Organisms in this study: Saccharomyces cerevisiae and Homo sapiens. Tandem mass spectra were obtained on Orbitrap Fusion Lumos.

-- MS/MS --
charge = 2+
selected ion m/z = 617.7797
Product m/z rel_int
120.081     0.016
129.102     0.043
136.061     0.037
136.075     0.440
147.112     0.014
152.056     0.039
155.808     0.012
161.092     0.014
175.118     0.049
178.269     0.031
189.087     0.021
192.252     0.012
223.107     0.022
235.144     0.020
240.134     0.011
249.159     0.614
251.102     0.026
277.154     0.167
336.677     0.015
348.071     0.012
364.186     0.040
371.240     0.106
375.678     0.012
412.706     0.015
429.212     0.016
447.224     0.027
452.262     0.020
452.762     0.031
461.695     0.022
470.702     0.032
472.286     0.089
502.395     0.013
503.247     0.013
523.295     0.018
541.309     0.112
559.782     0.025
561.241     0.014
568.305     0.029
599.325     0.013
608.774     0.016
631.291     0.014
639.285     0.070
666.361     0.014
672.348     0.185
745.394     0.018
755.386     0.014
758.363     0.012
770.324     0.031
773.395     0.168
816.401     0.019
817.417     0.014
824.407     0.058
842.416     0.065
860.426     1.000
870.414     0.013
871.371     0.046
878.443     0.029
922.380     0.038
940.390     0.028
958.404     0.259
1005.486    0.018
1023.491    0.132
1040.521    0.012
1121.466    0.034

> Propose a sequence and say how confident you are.
LYSTMS[Phospho]TPVR
Confidence in the match: 0.95

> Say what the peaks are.
136.075: imm Y
161.092: internal ST-CO
175.118: y1
189.087: internal ST
223.107: internal YS-CO
249.159: a2
251.102: internal YS
277.154: b2
336.677: y6-H3PO4(2+)
364.186: b3
371.240: y3
447.224: b4-H2O
470.702: y8-H2O(2+)
472.286: y4
541.309: y5-H3PO4
561.241: y9(2+)
608.774: precursor-H2O(2+)
639.285: y5
672.348: y6-H3PO4
770.324: y6
773.395: y7-H3PO4
860.426: y8-H3PO4
871.371: y7
940.390: y8-H2O
958.404: y8
1023.491: y9-H3PO4
1121.466: y9

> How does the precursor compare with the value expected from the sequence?
Theoretical m/z = 617.7805, thus error = -1.3 ppm.

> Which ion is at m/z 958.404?
Peak at m/z 958.404, assigned y8: the last 8 residues (STMSTPVR), charge 1+.